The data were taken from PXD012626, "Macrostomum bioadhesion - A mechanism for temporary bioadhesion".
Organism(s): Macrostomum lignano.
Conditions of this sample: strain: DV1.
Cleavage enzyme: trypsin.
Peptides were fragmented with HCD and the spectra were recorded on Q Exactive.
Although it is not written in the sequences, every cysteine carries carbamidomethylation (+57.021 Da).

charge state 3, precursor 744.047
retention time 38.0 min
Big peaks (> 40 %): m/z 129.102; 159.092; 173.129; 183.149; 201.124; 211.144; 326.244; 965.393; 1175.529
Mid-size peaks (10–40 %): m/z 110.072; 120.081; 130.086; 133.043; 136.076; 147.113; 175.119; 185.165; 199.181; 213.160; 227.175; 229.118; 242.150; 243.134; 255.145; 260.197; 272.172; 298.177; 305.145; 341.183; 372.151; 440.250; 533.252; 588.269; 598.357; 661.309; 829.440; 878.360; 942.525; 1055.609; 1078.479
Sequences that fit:
1) SLGTVAGKDIIPLSGCGACTPR	secure, 99%
Modified residues: only the fixed ones
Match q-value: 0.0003
Neutral mass: 2229.119 Da
Order not shown by the fragments: S1-L2, G3-D9, G15-C16, G17-A18, C19-T20
Ion assignments:
mz,ion
133.043,imm(C(cam))
173.129,a2
175.119,y1
183.149,int(IP-CO)
199.181,int(II-CO)
201.124,b2
211.144,int(IP)
227.175,int(II)
229.118,int(DI)
255.145,y2-NH3
272.172,y2
298.177,int(PLS)
341.183,b4-H2O
440.250,b5-H2O
533.252,y4
588.269,y11++
661.309,y6
829.440,b9
878.360,y8
942.525,b10
965.393,y9
1055.609,b11
1078.479,y10
1175.529,y11